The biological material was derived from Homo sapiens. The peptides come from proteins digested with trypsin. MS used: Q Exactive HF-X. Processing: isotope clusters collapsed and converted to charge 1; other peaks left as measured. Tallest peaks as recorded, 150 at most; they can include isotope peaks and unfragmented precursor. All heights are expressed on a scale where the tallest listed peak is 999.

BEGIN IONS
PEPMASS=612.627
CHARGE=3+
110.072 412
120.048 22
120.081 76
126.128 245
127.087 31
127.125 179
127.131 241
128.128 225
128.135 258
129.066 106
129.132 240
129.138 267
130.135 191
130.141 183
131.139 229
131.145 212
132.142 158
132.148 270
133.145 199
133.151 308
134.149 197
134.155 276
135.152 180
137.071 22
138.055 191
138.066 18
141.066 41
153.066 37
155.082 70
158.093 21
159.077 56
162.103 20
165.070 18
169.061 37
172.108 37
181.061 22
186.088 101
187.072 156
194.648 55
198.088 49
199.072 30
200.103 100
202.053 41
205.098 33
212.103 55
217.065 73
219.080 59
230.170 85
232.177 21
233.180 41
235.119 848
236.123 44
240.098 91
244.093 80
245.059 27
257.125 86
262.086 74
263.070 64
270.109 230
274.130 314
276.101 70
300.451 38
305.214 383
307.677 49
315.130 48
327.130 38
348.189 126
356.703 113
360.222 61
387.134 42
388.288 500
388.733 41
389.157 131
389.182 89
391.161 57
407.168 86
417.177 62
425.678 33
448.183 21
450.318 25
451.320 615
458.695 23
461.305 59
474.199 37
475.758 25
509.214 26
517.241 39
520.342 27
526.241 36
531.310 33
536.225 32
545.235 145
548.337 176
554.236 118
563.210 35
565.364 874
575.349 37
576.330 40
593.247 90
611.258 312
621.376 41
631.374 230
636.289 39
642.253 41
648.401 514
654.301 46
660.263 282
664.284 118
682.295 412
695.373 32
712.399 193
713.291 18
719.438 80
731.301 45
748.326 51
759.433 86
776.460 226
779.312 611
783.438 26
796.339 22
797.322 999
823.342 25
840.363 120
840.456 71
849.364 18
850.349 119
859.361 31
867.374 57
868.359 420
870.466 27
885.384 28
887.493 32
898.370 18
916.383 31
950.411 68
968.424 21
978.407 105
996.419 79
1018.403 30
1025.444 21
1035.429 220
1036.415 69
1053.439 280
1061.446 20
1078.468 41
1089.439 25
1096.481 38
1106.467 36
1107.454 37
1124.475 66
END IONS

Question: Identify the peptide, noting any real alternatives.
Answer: HPGDFGADAQGAM(ox)NK(tmtpro) 0.99

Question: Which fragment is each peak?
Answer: imm(H) = 110.072 | imm(F) = 120.081 | tag reporter = 126.128 | PG-CO internal = 127.087 | tag reporter = 127.125 | tag reporter = 127.131 | tag reporter = 128.128 | tag reporter = 128.135 | GA internal = 129.066 | tag reporter = 129.132 | tag reporter = 129.138 | tag reporter = 130.135 | tag reporter = 130.141 | tag reporter = 131.139 | tag reporter = 131.145 | tag reporter = 132.142 | tag reporter = 132.148 | tag reporter = 133.145 | tag reporter = 133.151 | tag reporter = 134.149 | tag reporter = 134.155 | tag reporter = 135.152 | PG internal = 155.082 | QG-CO internal = 158.093 | AD-CO internal = 159.077 | AQ-CO internal = 172.108 | QG internal = 186.088 | AD internal = 187.072 | AQ internal = 200.103 | FG internal = 205.098 | AM(ox) internal = 219.080 | b2 = 235.119 | b2 M+1 = 236.123 | GAD internal = 244.093 | AQG internal = 257.125 | M(ox)N internal = 262.086 | PGD internal = 270.109 | b3-H2O = 274.130 | GAM(ox) internal = 276.101 | whole tag = 305.214 | DAQ internal = 315.130 | y3-NH3 2+ = 348.189 | y3 2+ = 356.703 | b4-H2O = 389.157 | DFGA internal = 391.161 | b4 = 407.168 | PGDF internal = 417.177 | b9-H2O 2+ = 425.678 | y1 = 451.320 | PGDFG internal = 474.199 | a5 = 526.241 | b5-H2O = 536.225 | PGDFGA internal = 545.235 | y2-NH3 = 548.337 | b5 = 554.236 | y2 = 565.364 | b6-H2O = 593.247 | y3-CH4SO = 648.401 | a7 = 654.301 | b7-H2O = 664.284 | b7 = 682.295 | y3-NH3 = 695.373 | y3 = 712.399 | y4-CH4SO = 719.438 | y5-CH4SO = 776.460 | b8-H2O = 779.312 | y4 = 783.438 | b8 = 797.322 | a9 = 840.363 | y5 = 840.456 | b9-H2O = 850.349 | b9 = 868.359 | a10 = 968.424 | b10-H2O = 978.407 | b10 = 996.419 | a11 = 1025.444 | b11-H2O = 1035.429 | b11-NH3 = 1036.415 | b11 = 1053.439 | a12 = 1096.481 | b12-H2O = 1106.467 | b12-NH3 = 1107.454 | b12 = 1124.475